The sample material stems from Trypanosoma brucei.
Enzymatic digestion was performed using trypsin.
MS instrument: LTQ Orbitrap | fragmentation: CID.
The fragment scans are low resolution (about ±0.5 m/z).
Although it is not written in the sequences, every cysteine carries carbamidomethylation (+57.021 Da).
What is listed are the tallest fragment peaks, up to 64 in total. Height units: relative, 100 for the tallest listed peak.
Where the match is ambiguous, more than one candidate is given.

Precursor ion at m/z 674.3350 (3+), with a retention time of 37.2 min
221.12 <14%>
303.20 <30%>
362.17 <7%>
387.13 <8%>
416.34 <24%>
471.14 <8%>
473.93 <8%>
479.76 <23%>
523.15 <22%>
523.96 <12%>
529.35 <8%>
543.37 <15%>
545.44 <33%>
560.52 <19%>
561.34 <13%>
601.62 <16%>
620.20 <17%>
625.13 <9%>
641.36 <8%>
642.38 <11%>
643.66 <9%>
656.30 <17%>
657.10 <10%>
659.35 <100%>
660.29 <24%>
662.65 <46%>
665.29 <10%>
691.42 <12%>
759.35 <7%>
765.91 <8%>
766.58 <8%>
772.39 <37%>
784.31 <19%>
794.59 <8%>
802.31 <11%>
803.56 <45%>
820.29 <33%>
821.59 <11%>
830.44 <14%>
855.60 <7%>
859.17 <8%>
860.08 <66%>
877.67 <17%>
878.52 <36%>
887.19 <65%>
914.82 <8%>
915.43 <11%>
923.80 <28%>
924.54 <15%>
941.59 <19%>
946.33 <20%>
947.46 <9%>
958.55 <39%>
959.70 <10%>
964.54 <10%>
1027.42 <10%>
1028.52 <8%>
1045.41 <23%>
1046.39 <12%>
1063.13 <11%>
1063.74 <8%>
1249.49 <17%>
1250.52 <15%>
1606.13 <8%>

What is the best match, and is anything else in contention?
TFIEEAEGSVGELNELQR (confident, 99%)

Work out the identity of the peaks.
303.20: y2+ +QR, 416.34: y3+ +L, 545.44: y4+ +E, 659.35: y5+ +N, 772.39: y6+ +L, 958.55: y8+ +GE, 479.76: y8++, 529.35: y9++ +V, 601.62: y11++ +GS, 765.91: y14++ +EAE, 830.44: y15++ +E, 887.19: y16++ +I, 362.17: b3+ +TFI, 620.20: b5+ +EE, 691.42: b6+ +A, 820.29: b7+ +E, 964.54: b9+ +GS, 1249.49: b12+ +VGE, 625.13: b12++, 803.56: b15++ +LNE, 860.08: b16++ +L, 923.80: b17++ +Q, 641.36: y5-H2O+, 642.38: y5-NH3+, 821.59: y15-H2O++, 802.31: b7-H2O+, 946.33: b9-H2O+, 473.93: b9-H2O++, 1045.41: b10-H2O+, 794.59: b15-H2O++, 221.12: a2+, 660.29: y5+ iso1, 947.46: b9-H2O+ iso1, 959.70: y8+ iso1, 1046.39: b10-H2O+ iso1, 1250.52: b12+ iso1

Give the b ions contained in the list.
b3, b5, b6, b7, b9, b12, b15, b16 and b17.

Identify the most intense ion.
The peak at m/z 659.35 belongs to y5+, i.e. the last 5 residues (NELQR), charge 1+.